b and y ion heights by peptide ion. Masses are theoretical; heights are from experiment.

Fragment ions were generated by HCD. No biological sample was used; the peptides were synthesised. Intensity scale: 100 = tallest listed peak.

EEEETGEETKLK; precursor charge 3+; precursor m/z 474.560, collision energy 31
147.113 33 y1
245.173 5 y4^2
259.092 38 b2
260.197 21 y2
309.695 5 y5^2
374.216 13 y6^2
388.135 2 b3
388.292 11 y3
402.727 74 y7^2
453.251 100 y8^2
489.340 31 y4
517.772 18 y9^2
582.293 11 y10^2
618.382 40 y5
646.814 1 y11^2
747.425 14 y6
804.446 25 y7
905.494 14 y8
1034.536 1 y9

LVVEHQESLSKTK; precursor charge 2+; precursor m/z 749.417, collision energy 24
213.160 12 b2
248.160 25 y2
312.228 7 b3
463.287 8 y4
529.285 24 y9^2
578.330 7 b5
593.807 30 y10^2
643.341 100 y11^2
663.404 7 y6
676.364 25 b12^2
692.875 9 y12^2
920.505 22 y8
1057.564 30 y9
1186.606 9 y10
1250.674 10 b11

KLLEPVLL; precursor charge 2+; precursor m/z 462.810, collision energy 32
132.102 59 y1
242.186 3 b2
245.186 40 y2
291.186 3 b5^2
355.270 8 b3
441.307 5 y4
484.313 44 b4
581.366 28 b5
680.434 100 b6
793.518 30 b7

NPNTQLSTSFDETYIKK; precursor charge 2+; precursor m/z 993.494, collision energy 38
147.113 18 y1
212.103 100 b2
275.208 62 y2
326.146 28 b3
388.292 23 y3
427.194 23 b4
551.355 25 y4
555.252 13 b5
652.403 26 y5
668.336 9 b6
781.445 18 y6
896.472 14 y7
1043.541 12 y8
1130.573 18 y9
1231.620 18 y10
1318.652 43 y11
1431.737 19 y12
1660.843 3 y14

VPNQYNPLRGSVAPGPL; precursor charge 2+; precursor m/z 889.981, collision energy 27
197.128 3 b2
229.155 57 y2
286.176 19 y3
311.171 2 b3
383.229 100 y4
439.230 7 b4
454.266 20 y5
602.293 5 b5
613.817 5 b11^2
663.352 3 b12^2
697.388 1 y8
698.870 10 b13^2
716.336 7 b6
747.397 3 b14^2
775.907 8 b15^2
840.447 9 y16^2
853.489 3 y9
1063.626 17 y11
1082.574 3 b9
1177.669 12 y12
1226.628 5 b11
1325.696 14 b12
1340.732 9 y13
1396.733 69 b13
1468.791 3 y14
1550.807 6 b15
1582.834 4 y15